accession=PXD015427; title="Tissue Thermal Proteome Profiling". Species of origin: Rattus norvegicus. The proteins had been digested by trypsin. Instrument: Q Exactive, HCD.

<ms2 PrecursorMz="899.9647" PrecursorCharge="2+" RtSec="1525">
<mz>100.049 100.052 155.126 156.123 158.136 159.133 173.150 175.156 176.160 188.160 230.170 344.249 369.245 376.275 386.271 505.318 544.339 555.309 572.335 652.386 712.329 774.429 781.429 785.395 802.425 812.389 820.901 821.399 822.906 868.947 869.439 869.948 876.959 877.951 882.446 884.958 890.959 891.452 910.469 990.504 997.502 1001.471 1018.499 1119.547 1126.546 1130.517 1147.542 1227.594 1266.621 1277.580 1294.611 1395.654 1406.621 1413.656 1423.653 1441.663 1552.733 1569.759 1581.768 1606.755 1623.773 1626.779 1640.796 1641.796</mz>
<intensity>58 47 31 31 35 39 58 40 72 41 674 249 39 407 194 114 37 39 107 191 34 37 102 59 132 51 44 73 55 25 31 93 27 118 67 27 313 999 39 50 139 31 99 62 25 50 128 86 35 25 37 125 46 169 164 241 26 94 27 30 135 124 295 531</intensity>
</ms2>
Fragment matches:
376.275  y(1) +K(+229.16)
505.318  y(2) +E
652.386  y(3) +F
781.429  y(4) +E
910.469  y(5) +E
997.502  y(6) +S
1126.546  y(7) +E
1227.594  y(8) +T
1413.656  y(10) +GE
386.271  b(1) +(+229.16)-R
572.335  b(3) +GE
802.425  b(5) +TE
1018.499  b(7) +SE
1147.542  b(8) +E
1294.611  b(9) +F
1423.653  b(10) +E
712.329  b(10)++
1395.654  y(10)-H2O
555.309  b(3)-NH3
785.395  b(5)-NH3
1001.471  b(7)-NH3
1130.517  b(8)-NH3
1277.580  b(9)-NH3
1406.621  b(10)-NH3
544.339  a(3)
774.429  a(5)
990.504  a(7)
1119.547  a(8)
1266.621  a(9)
890.959  p-H2O++
891.452  p-NH3++
230.170  cleaved tag
First choice: (+229.16)-RGETESEEFEK(+229.16), very high, 99%
Monoisotopic mass: 1797.9151 Da | Precursor mass error: -0.1 ppm | Bond coverage: 9 of 10 | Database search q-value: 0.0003 | Protein: Non-muscle caldesmon (Cald1, Q62736) | Location: 282-292 | Organism: Rattus norvegicus | Measured neutral mass: 1797.915 Da | Order taken from the database: G2-E3